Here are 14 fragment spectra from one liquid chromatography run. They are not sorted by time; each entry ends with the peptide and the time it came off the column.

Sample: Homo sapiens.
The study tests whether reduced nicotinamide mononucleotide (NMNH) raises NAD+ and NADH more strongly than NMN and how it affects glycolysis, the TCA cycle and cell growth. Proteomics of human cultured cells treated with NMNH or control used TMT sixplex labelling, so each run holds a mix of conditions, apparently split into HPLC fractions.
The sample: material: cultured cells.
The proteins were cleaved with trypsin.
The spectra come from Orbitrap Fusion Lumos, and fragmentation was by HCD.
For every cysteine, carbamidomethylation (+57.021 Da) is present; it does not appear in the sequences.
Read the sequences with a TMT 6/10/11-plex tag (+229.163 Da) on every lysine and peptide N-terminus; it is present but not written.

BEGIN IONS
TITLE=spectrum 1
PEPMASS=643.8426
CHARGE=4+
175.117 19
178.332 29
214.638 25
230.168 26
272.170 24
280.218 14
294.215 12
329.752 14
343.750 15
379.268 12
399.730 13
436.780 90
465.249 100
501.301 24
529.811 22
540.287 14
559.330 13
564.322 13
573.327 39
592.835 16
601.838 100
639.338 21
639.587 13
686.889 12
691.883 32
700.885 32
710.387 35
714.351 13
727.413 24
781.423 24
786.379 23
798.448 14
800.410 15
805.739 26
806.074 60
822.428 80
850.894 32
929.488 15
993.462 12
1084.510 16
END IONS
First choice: KVADEGSGPTAGDMAGLERPR
Posterior probability: 0.99
Identified fragments:
y1: 175.12
y3 2+: 214.64
whole tag: 230.17
y2: 272.17
b1 2+: 294.22
b2 2+: 343.75
b3 2+: 379.27
y7 2+: 399.73
b4 2+: 436.78
y8 2+: 465.25
b5 2+: 501.30
b6 2+: 529.81
y4-NH3: 540.29
b7-H2O 2+: 564.32
b7 2+: 573.33
b8-H2O 2+: 592.84
b8 2+: 601.84
p-H2O 4+: 639.34
p-NH3 4+: 639.59
b10-H2O 2+: 691.88
b10 2+: 700.89
y6-NH3: 710.39
y14 2+: 714.35
y6: 727.41
y7-NH3: 781.42
y16 2+: 786.38
y7: 798.45
b13 2+: 822.43
y17 2+: 850.89
y8: 929.49
y20 2+: 993.46
y10-NH3: 1084.51
RT (min): 38.9

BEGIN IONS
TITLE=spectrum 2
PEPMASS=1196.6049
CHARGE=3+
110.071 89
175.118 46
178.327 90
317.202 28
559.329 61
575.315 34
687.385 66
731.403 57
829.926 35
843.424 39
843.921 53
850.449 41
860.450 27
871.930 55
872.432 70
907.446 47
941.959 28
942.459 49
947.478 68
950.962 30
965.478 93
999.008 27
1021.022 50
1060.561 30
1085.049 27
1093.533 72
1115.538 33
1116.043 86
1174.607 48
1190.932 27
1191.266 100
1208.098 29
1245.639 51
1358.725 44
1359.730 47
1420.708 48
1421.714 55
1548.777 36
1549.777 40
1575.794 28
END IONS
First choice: SLEQYDQVLDGAHGASLTDLANLSEGVSLAER
Posterior probability: 0.99
Identified fragments:
H immonium: 110.07
y1: 175.12
b1: 317.20
b3: 559.33
y5: 575.32
b4: 687.39
y7: 731.40
b13 2+: 843.42
b13 2+ iso1: 843.92
b5: 850.45
y8: 860.45
b14 2+: 871.93
b14 2+ iso1: 872.43
b15 2+: 907.45
b16-H2O 2+: 941.96
b16-NH3 2+: 942.46
y9: 947.48
b16 2+: 950.96
b6: 965.48
y10: 1060.56
b7: 1093.53
b19 2+: 1115.54
b19 2+ iso1: 1116.04
y11: 1174.61
p-NH3 3+: 1190.93
p-NH3 3+ iso1: 1191.27
y12: 1245.64
y13: 1358.73
y13 iso1: 1359.73
b10: 1420.71
b10 iso1: 1421.71
b12: 1548.78
b12 iso1: 1549.78
RT (min): 95.1

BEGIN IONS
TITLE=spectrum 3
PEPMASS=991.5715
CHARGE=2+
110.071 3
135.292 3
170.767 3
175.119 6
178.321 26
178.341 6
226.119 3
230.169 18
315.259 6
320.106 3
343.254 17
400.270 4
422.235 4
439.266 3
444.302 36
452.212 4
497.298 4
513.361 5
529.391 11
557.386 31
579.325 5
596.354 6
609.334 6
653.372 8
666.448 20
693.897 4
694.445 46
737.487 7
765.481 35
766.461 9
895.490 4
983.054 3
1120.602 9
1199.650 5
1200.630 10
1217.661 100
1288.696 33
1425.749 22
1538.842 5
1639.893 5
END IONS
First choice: LTIHAPPQELGPPVQR
Posterior probability: 0.99
Identified fragments:
H immonium: 110.07
y1: 175.12
internal-PQ: 226.12
whole tag: 230.17
a1: 315.26
b1: 343.25
b2: 444.30
internal-PPQE: 452.21
a3: 529.39
b3: 557.39
y5-NH3: 579.33
y5: 596.35
y11 2+: 609.33
y6: 653.37
a4: 666.45
b11 2+: 693.90
b4: 694.45
a5: 737.49
b5: 765.48
y7: 766.46
y8: 895.49
p-NH3 2+: 983.05
y10: 1120.60
b9-NH3: 1199.65
y11-NH3: 1200.63
y11: 1217.66
y12: 1288.70
y13: 1425.75
y14: 1538.84
y15: 1639.89
RT (min): 51.3

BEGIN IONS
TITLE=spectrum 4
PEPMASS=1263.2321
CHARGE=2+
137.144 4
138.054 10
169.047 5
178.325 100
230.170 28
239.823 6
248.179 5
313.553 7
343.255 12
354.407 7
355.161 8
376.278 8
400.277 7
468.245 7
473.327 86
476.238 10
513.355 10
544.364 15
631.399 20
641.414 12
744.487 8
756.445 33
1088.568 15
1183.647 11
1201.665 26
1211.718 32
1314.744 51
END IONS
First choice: LGLQDGSTSLLPEQLLSAPK
Posterior probability: 0.99
Identified fragments:
whole tag: 230.17
b1: 343.26
internal-PEQ: 355.16
y1: 376.28
b2: 400.28
internal-LPEQ: 468.25
y2: 473.33
b3: 513.36
y3: 544.36
y4: 631.40
b4: 641.41
y5: 744.49
b5: 756.45
b9: 1088.57
b10-H2O: 1183.65
b10: 1201.67
y9: 1211.72
b11: 1314.74
RT (min): 95.6

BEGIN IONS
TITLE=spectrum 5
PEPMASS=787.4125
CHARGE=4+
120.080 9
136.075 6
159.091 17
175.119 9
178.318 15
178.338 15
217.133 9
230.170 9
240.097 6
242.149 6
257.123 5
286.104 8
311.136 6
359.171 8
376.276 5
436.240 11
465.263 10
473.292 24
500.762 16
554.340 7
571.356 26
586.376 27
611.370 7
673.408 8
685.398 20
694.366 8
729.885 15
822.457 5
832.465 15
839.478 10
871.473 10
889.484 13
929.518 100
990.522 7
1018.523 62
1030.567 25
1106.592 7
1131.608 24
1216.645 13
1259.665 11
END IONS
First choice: SGVISDTELQQALSNGTWTPFNPVTVR
Posterior probability: 0.99
Identified fragments:
F immonium: 120.08
W immonium: 159.09
y1: 175.12
whole tag: 230.17
internal-LQ: 242.15
internal-QQ: 257.12
internal-PFN: 359.17
y8 2+: 465.26
b3: 473.29
y5: 571.36
b4: 586.38
b5: 673.41
y6: 685.40
y7: 832.47
b7-H2O: 871.47
b7: 889.48
y8: 929.52
a8: 990.52
b8: 1018.52
y9: 1030.57
b9: 1131.61
y10: 1216.65
b10: 1259.67
RT (min): 102.1

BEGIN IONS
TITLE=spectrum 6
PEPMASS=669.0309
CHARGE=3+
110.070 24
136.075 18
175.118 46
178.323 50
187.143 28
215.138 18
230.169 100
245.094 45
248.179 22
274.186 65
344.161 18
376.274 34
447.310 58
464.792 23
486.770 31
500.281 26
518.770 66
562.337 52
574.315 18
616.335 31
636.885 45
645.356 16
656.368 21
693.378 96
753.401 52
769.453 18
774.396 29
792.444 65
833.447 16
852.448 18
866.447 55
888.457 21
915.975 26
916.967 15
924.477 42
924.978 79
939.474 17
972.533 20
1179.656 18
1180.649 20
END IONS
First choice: GWTAESSEAKPEVR
Posterior probability: 0.99
Identified fragments:
y1: 175.12
whole tag: 230.17
y2: 274.19
y6 2+: 464.79
y4: 500.28
b3: 574.32
y9 2+: 616.34
b4: 645.36
b10 2+: 753.40
b5: 774.40
b12 2+: 866.45
b13 2+: 915.98
RT (min): 38.4

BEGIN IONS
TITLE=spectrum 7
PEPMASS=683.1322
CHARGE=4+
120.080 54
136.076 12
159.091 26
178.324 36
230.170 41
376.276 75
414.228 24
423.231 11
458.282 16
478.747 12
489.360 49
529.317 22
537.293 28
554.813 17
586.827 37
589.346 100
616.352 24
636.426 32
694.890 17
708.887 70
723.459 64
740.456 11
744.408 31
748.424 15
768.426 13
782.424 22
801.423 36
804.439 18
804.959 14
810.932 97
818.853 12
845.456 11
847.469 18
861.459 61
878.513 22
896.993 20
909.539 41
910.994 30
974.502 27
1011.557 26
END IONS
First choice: IDASQTEFEKNVWSFLK
Posterior probability: 0.99
Identified fragments:
F immonium: 120.08
W immonium: 159.09
whole tag: 230.17
y1: 376.28
b2: 458.28
y2: 489.36
b3: 529.32
b4: 616.35
y3: 636.43
y4: 723.46
y8 2+: 740.46
b5: 744.41
internal-FEKN: 748.42
b10 2+: 804.44
b6: 845.46
b11 2+: 861.46
y10 2+: 878.51
y5: 909.54
b12 2+: 910.99
b7: 974.50
RT (min): 92.7

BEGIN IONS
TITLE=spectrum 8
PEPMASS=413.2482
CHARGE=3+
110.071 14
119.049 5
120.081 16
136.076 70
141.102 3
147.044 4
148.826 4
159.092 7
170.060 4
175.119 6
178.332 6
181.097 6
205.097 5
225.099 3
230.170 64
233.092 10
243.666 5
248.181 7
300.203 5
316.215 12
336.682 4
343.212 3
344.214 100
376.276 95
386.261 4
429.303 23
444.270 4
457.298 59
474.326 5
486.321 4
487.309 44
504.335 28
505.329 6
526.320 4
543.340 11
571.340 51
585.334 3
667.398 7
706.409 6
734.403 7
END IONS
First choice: NGAVYGAK
Posterior probability: 0.90
Identified fragments:
Y immonium: 136.08
whole tag: 230.17
a1: 316.22
b1: 344.21
y1: 376.28
y2-H2O: 429.30
y3-H2O: 486.32
y3-NH3: 487.31
y3: 504.34
b4: 571.34
y4: 667.40
a5: 706.41
b5: 734.40
RT (min): 33.4

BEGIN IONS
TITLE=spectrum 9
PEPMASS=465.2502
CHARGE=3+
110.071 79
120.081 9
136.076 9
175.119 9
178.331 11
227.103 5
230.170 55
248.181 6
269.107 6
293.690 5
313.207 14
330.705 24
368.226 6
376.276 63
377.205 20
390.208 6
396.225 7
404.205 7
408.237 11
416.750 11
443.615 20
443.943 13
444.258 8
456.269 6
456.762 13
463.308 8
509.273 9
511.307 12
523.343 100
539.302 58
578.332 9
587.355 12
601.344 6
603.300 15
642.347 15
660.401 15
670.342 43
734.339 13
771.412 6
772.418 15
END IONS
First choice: M[+15.9949]PEMHFK
Posterior probability: 0.99
Identified fragments:
H immonium: 110.07
F immonium: 120.08
internal-PE: 227.10
whole tag: 230.17
internal-MH: 269.11
y3 2+: 330.71
y1: 376.28
b1: 377.21
y4 2+: 396.23
y6 2+: 509.27
y2: 523.34
b3-CH4SO: 539.30
b3: 603.30
y3: 660.40
b4-CH4SO: 670.34
b4: 734.34
RT (min): 35.1

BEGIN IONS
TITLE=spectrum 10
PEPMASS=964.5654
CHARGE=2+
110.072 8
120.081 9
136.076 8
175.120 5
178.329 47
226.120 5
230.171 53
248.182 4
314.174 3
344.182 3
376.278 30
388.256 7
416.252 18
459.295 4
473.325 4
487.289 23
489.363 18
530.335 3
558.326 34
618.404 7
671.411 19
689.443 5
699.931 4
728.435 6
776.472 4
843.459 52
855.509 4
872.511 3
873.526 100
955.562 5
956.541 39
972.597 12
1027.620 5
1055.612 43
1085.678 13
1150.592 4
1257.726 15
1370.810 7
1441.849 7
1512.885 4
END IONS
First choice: WAALGDLVPSAELK
Posterior probability: 0.99
Identified fragments:
whole tag: 230.17
internal-AEL: 314.17
y1: 376.28
a1: 388.26
b1: 416.25
a2: 459.30
b2: 487.29
y2: 489.36
a3: 530.34
b3: 558.33
y3: 618.40
b4: 671.41
y4: 689.44
b5: 728.44
y5: 776.47
b6: 843.46
y6-H2O: 855.51
y6: 873.53
p-H2O 2+: 955.56
b7: 956.54
y7: 972.60
a8: 1027.62
b8: 1055.61
y8: 1085.68
y10: 1257.73
y11: 1370.81
y12: 1441.85
y13: 1512.89
RT (min): 92.0

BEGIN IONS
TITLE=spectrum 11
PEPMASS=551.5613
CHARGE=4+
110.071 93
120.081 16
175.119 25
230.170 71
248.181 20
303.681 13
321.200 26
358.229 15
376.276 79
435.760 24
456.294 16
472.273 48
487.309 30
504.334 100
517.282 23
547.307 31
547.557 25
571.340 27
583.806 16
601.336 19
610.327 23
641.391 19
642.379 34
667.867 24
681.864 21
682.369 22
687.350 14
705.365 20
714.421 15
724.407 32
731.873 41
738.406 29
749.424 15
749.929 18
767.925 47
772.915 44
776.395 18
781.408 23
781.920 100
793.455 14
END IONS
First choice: ASETSAFSRPVLSHQK
Posterior probability: 0.99
Identified fragments:
H immonium: 110.07
F immonium: 120.08
whole tag: 230.17
y3 2+: 321.20
y1: 376.28
y2-NH3: 487.31
y2: 504.33
b3: 517.28
p-NH3 4+: 547.31
p-NH3 4+ iso1: 547.56
b9 2+: 583.81
y3: 641.39
b11 2+: 681.86
b11 2+ iso1: 682.37
b5-H2O: 687.35
b5: 705.37
y10 2+: 714.42
b12 2+: 738.41
b13-H2O 2+: 772.92
b6: 776.40
b13 2+: 781.92
y12 2+: 793.46
RT (min): 34.4

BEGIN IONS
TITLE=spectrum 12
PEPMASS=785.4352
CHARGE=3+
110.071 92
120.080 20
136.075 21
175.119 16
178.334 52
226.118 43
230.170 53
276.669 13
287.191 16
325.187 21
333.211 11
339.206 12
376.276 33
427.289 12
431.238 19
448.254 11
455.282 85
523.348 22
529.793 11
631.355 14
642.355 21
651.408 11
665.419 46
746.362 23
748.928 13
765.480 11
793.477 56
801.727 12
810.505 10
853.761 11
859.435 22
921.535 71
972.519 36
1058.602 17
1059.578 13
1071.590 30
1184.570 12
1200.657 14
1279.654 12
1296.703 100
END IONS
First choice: GPAPLQQHPQVLLWEQQR
Posterior probability: 0.99
Identified fragments:
H immonium: 110.07
y1: 175.12
internal-PQ: 226.12
whole tag: 230.17
b1: 287.19
internal-PQV: 325.19
a3: 427.29
y3: 431.24
b3: 455.28
b8 2+: 529.79
b10 2+: 642.36
b5: 665.42
y5: 746.36
a6: 765.48
b6: 793.48
y6: 859.44
b7: 921.54
y7: 972.52
b8: 1058.60
y8: 1071.59
y10: 1296.70
RT (min): 58.0

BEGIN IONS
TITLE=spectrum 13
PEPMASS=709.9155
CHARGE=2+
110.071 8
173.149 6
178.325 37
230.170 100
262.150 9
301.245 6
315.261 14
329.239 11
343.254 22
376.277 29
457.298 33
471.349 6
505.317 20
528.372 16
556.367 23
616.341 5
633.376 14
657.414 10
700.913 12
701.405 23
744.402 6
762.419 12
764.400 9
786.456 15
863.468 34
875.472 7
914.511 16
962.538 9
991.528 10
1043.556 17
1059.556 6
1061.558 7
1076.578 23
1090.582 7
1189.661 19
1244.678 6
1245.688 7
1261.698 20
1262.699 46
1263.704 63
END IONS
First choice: LNVTEQEK
Posterior probability: 0.99
Identified fragments:
whole tag: 230.17
a1: 315.26
b1: 343.25
y1: 376.28
b2: 457.30
y2: 505.32
a3: 528.37
b3: 556.37
y3: 633.38
b4: 657.41
p-H2O 2+: 700.91
p-NH3 2+: 701.41
y4-H2O: 744.40
y4: 762.42
b5: 786.46
y5: 863.47
b6: 914.51
y6: 962.54
b7: 1043.56
y7-NH3: 1059.56
y7: 1076.58
RT (min): 37.9

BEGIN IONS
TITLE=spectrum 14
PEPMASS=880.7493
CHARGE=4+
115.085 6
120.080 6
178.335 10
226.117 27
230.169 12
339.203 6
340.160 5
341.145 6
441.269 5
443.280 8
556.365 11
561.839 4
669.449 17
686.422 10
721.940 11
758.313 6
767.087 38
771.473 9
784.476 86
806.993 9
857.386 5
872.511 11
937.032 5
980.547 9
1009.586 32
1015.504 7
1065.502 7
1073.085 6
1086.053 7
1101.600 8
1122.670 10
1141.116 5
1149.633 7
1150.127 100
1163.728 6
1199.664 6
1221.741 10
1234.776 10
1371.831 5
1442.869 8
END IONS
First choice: NVLLDPQLVPGGGASEMAVAHALTEKSK
Posterior probability: 0.99
Identified fragments:
internal-PQ: 226.12
whole tag: 230.17
internal-PQL: 339.20
internal-PGGGA: 340.16
internal-DPQ: 341.15
internal-VLLD: 441.27
b2: 443.28
b3: 556.37
b4: 669.45
y8 2+: 686.42
y9 2+: 721.94
y19 3+: 767.09
y10 2+: 771.47
b5: 784.48
y11 2+: 806.99
y12 2+: 872.51
y13 2+: 937.03
y14 2+: 980.55
b7: 1009.59
y17 2+: 1073.09
y18 2+: 1101.60
b8: 1122.67
y19-H2O 2+: 1141.12
y19 2+: 1150.13
y6: 1163.73
y20 2+: 1199.66
b9: 1221.74
y7: 1234.78
y8: 1371.83
y9: 1442.87
RT (min): 82.6